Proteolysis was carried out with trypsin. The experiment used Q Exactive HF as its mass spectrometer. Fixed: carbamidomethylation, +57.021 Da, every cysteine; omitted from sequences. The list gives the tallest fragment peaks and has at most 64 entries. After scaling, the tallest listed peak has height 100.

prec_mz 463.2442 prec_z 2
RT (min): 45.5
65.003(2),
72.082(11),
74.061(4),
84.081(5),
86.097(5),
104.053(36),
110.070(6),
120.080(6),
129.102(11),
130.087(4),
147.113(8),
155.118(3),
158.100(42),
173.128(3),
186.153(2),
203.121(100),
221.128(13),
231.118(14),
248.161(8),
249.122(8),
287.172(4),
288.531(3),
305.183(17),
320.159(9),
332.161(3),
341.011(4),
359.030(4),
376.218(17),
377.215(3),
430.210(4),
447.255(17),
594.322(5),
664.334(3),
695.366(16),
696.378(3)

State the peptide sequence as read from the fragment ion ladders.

In neutral form, the 2+ precursor at m/z 463.2442 has a mass of 924.474 Da.

Series: y; read from: C-terminus; start: water plus a proton (19.018):
y1 147.113: +128.095 = K
y2 248.161: +101.048 = T
y3 305.183: +57.022 = G
y4 376.218: +71.035 = A
y5 447.255: +71.037 = A
y6 594.322: +147.067 = F
y7 695.366: +101.044 = T
What remains between the final y ion and the whole peptide (MH+)? 230.12 = tentatively M + V, order unknown

b series, read from the N-terminus, starting from a proton (1.007):
b2 231.118: +230.111 = tentatively M + V, order unknown
b3 332.161: +101.043 = T

Result: [gap 230.111]TFAAGTK, incomplete where a mass is shown.

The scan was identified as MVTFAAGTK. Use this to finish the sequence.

MV accounts for the 230.111 gap (calc. 230.109).
Peptide mass: 924.474 Da (calculated).

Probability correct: 0.99
Assigned peaks: 147.11 [y1], 248.16 [y2], 305.18 [y3], 376.22 [y4], 447.26 [y5], 594.32 [y6], 695.37 [y7], 231.12 [b2], 332.16 [b3], 129.10 [y1-H2O], 130.09 [y1-NH3], 287.17 [y3-H2O], 203.12 [a2], 221.13 [int TF-CO], 249.12 [int TF], 320.16 [int TFA], 72.08 [Imm-V], 74.06 [Imm-T], 84.08 [Imm-K-NH3], 104.05 [Imm-M], 120.08 [Imm-F]